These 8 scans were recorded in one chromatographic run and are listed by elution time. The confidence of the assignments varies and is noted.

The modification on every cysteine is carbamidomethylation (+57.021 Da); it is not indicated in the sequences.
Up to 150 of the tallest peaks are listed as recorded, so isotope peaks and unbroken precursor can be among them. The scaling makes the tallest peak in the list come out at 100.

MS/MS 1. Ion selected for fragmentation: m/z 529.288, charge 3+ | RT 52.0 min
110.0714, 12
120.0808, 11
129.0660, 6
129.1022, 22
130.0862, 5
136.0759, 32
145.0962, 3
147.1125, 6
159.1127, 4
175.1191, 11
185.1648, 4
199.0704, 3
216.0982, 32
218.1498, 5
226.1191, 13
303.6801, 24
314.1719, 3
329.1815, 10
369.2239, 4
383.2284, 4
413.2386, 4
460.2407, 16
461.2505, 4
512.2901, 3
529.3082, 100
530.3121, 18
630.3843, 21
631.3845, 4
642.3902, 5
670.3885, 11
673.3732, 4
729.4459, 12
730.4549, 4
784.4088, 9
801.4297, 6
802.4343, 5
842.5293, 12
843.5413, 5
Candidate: no confident match
Measured neutral mass: 1584.842 Da

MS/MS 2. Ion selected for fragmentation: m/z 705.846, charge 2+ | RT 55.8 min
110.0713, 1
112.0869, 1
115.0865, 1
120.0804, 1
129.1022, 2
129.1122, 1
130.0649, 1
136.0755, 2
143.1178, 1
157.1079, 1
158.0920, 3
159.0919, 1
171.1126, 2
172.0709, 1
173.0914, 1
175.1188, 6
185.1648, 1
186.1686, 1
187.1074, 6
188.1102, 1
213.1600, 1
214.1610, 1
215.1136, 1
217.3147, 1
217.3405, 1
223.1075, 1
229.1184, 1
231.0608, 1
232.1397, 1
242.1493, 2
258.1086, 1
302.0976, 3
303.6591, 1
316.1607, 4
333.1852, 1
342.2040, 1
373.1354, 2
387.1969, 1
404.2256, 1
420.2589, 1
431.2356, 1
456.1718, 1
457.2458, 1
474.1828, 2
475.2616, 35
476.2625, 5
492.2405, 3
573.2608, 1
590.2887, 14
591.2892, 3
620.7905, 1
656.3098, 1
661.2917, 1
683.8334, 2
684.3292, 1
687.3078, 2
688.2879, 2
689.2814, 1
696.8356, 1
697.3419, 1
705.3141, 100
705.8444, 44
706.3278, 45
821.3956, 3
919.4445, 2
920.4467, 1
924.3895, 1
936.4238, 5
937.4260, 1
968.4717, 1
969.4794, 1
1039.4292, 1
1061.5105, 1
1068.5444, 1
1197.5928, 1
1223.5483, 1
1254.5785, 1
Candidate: unassigned
Measured neutral mass: 1409.677 Da

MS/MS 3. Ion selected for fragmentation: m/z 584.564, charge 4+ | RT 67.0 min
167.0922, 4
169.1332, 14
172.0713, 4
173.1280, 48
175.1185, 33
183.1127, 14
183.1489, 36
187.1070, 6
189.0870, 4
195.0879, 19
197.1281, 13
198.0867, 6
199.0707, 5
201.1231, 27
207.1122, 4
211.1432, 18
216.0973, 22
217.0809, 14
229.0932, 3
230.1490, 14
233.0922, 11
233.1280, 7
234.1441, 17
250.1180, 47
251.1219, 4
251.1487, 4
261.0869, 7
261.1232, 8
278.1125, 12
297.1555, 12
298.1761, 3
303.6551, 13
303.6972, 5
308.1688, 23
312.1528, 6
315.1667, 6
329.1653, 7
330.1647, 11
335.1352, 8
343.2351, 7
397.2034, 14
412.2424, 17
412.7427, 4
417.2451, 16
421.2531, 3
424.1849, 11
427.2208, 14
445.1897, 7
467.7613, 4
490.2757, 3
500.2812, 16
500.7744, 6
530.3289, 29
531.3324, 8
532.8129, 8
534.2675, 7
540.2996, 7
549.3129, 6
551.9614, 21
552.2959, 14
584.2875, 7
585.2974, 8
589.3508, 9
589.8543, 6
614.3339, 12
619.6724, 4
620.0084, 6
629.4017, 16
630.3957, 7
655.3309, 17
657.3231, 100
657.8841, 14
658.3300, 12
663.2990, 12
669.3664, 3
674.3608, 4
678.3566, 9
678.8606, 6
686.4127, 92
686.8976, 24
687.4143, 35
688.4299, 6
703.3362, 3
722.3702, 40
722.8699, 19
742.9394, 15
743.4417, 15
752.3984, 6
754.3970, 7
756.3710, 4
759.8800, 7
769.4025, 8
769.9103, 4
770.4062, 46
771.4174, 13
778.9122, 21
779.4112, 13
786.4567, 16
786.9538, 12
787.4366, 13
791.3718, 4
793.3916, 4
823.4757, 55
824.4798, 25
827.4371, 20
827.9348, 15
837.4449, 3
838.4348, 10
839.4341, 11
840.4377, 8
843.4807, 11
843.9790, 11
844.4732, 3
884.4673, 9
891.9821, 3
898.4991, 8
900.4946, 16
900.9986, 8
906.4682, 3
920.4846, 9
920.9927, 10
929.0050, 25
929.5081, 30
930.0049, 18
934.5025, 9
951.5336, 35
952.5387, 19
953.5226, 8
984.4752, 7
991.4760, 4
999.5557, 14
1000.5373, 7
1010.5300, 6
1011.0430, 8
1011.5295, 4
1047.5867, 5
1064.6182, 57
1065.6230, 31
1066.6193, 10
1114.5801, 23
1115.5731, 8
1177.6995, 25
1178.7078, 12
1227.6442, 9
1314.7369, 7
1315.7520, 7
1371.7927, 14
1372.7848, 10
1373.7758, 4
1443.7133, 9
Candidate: no confident match
Measured neutral mass: 2334.227 Da
Part of the spectrum fits: VTNYGNNSIGHILQHGVILER/4 at m/z 584.31, with 175.12 [y1], 201.12 [b2], 315.17 [b3], 417.25 [y3], 530.33 [y4], 629.40 [y5], 823.48 [y7], 951.53 [y8], 1064.62 [y9], 1177.70 [y10], 1371.79 [y12]

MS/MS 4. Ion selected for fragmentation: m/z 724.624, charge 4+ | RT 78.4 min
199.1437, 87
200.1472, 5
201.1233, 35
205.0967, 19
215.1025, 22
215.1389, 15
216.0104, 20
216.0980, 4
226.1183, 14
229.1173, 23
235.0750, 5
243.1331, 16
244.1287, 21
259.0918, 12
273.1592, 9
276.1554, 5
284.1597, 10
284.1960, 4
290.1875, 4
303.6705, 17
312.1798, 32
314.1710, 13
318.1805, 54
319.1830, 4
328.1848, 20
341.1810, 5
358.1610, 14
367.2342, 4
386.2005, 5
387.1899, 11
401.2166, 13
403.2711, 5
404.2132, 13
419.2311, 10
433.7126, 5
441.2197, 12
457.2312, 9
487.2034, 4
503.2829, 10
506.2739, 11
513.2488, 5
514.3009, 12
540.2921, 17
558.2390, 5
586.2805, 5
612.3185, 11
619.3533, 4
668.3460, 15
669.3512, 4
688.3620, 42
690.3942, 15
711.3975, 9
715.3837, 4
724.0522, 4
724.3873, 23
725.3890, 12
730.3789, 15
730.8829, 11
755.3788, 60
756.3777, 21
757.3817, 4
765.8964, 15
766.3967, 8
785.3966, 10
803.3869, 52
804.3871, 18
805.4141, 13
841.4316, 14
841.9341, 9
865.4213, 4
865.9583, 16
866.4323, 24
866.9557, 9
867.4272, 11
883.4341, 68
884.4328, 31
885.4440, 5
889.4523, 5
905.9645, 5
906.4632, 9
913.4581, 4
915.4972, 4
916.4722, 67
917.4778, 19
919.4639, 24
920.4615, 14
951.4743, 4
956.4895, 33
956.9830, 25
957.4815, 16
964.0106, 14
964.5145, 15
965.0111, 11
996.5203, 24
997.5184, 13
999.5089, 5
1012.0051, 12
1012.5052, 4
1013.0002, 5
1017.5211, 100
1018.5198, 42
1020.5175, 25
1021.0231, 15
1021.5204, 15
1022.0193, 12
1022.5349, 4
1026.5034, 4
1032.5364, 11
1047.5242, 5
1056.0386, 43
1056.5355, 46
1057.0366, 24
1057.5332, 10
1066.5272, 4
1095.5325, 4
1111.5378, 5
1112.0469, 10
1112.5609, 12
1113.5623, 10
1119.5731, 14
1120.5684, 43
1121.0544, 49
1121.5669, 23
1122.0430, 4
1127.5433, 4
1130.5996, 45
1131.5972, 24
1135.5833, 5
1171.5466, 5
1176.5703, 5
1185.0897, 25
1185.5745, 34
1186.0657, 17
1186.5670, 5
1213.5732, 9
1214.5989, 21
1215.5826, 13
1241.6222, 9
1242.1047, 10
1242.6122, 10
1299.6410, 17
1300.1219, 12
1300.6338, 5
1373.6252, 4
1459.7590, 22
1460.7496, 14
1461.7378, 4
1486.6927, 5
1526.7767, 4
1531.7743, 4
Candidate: unassigned
Measured neutral mass: 2894.467 Da
Part of the spectrum fits: FGILTLDGQVQEK/2 at m/z 724.39, with 205.10 [b2], 276.16 [y2], 318.18 [b3], 404.21 [y3], 503.28 [y4], 688.36 [y6], 803.39 [y7], 916.47 [y8], 1017.52 [y9], 1130.60 [y10]

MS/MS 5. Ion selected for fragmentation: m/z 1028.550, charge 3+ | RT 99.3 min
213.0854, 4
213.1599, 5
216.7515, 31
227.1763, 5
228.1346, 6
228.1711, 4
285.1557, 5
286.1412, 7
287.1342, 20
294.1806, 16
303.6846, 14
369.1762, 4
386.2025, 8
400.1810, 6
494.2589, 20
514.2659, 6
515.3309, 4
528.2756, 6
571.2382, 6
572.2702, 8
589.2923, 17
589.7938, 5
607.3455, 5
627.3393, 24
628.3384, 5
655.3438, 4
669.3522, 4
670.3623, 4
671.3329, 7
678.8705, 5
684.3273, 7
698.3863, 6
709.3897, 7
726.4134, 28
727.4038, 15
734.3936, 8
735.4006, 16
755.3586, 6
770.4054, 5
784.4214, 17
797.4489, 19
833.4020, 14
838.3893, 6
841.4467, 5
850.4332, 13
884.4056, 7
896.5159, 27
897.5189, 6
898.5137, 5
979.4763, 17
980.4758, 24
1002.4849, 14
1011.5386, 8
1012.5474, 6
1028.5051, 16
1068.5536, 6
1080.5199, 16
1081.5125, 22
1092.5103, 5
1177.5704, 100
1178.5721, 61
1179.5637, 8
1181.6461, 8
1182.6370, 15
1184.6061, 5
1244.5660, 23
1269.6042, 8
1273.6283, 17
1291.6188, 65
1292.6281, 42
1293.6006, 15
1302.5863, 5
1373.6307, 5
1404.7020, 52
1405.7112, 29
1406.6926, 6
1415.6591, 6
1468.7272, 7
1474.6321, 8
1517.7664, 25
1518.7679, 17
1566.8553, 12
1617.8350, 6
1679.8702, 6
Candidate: unknown
Measured neutral mass: 3082.628 Da

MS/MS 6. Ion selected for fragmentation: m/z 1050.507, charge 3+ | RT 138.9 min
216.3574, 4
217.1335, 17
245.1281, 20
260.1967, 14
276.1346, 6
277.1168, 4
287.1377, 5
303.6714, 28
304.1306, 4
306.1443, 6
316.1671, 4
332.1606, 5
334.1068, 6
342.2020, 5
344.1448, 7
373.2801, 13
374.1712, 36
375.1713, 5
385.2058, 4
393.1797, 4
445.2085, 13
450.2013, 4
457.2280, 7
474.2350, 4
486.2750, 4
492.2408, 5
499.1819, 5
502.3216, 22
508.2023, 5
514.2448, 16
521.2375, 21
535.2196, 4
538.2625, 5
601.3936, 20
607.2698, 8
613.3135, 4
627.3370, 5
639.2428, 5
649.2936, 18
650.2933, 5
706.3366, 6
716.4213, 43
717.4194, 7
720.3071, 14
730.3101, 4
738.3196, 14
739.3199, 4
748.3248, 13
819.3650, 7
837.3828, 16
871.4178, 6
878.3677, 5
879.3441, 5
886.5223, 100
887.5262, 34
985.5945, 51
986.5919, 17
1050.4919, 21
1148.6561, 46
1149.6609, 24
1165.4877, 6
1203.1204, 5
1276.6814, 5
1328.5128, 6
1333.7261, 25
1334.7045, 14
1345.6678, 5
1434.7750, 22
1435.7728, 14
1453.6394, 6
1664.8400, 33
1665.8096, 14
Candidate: unassigned
Measured neutral mass: 3148.499 Da

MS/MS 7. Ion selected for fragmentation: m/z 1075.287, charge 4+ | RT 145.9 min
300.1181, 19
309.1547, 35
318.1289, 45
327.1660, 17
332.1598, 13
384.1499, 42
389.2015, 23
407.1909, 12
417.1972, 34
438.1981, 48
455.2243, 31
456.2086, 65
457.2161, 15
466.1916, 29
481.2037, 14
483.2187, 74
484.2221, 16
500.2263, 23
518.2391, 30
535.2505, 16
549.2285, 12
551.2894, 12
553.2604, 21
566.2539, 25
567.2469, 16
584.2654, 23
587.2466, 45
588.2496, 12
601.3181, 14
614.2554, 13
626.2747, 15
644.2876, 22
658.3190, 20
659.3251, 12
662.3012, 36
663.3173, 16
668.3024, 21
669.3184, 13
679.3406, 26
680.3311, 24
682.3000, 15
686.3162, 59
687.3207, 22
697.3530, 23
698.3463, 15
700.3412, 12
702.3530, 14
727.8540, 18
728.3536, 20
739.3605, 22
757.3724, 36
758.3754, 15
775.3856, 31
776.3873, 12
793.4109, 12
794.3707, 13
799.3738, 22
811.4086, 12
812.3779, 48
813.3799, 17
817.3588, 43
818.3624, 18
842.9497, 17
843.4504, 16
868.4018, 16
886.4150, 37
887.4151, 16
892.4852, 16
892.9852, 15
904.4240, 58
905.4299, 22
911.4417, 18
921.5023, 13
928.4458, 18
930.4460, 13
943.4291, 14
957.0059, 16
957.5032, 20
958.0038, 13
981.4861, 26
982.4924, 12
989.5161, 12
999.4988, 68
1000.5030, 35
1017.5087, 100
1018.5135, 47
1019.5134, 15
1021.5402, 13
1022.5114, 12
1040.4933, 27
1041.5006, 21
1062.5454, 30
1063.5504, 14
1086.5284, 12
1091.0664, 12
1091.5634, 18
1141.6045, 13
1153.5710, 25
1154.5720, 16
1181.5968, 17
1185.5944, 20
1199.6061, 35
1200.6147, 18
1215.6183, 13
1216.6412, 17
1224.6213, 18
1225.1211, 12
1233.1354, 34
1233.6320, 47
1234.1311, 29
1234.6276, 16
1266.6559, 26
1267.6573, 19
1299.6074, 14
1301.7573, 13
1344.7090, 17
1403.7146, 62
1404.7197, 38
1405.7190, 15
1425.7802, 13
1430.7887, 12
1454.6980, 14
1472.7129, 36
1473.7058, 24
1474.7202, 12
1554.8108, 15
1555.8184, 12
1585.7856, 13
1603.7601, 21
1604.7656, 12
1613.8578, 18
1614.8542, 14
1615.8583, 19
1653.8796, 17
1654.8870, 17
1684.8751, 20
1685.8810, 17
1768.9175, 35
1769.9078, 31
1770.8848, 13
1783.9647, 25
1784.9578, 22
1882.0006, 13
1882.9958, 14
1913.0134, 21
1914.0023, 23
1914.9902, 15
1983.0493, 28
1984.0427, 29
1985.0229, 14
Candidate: unidentified
Measured neutral mass: 4297.119 Da

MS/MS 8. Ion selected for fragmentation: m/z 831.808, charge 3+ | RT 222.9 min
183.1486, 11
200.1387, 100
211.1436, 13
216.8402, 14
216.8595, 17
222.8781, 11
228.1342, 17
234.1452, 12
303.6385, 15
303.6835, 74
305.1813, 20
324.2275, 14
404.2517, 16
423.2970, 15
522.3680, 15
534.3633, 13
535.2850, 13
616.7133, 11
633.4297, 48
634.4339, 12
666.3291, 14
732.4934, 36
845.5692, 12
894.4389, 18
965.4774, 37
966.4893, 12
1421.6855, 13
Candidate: none found
Measured neutral mass: 2492.402 Da

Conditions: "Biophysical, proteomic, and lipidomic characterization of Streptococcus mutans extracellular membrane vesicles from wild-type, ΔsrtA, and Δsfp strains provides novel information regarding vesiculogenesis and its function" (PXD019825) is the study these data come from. Source organism: Streptococcus mutans serotype C. Recorded for this sample: material: cytoplasmic membrane; medium: Terleckyj defined medium; genotype: wild type. Proteins were proteolysed with trypsin. Instrument | Q Exactive HF.